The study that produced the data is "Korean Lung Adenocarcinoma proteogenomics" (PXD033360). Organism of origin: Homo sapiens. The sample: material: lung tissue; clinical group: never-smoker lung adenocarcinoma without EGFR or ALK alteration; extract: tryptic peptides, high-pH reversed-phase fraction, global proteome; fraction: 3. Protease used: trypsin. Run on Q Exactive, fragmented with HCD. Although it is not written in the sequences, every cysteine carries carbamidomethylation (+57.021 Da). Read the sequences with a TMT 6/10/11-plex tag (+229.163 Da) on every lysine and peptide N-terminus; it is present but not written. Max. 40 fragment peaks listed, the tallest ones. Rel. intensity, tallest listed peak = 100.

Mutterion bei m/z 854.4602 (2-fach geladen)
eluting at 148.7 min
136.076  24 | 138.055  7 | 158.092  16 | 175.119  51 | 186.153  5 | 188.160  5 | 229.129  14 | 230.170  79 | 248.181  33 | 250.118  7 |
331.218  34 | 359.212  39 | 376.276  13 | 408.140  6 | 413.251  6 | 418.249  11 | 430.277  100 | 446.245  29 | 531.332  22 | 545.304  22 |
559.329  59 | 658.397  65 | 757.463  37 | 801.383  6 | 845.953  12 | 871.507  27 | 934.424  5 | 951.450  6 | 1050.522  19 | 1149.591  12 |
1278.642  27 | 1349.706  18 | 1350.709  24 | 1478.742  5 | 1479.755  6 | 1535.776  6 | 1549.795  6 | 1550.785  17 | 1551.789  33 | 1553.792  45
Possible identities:
1. ESLVVNYEDLAAR, probability 99%
Modifications: only the fixed ones | Elemental formula: C72[13C]4H123N18[15N]O25 | Monoisotopic mass: 1706.9042 Da | Cleavages seen: 9 of 12 | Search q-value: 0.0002 | Source protein: DNA replication licensing factor MCM2 (MCM2, P49736) | Location: 228-240 | Organism: Homo sapiens | Neutral mass: 1706.906 Da
Peak annotations:
y_1 175.12
y_4 430.28
y_5 545.30
y_8 951.45
y_9 1050.52
y_10 1149.59
y_12 1349.71
b_1 359.21
b_2 446.25
b_3 559.33
b_4 658.40
b_5 757.46
b_6 871.51
b_9 1278.64
y_1-NH3 158.09
y_2-NH3 229.13
y_4-NH3 413.25
y_8-NH3 934.42
a_1 331.22
a_2 418.25
a_3 531.33
prec-NH3++ 845.95
int YED 408.14
Imm-Y 136.08
whole tag 230.17
y_12 M+1 1350.71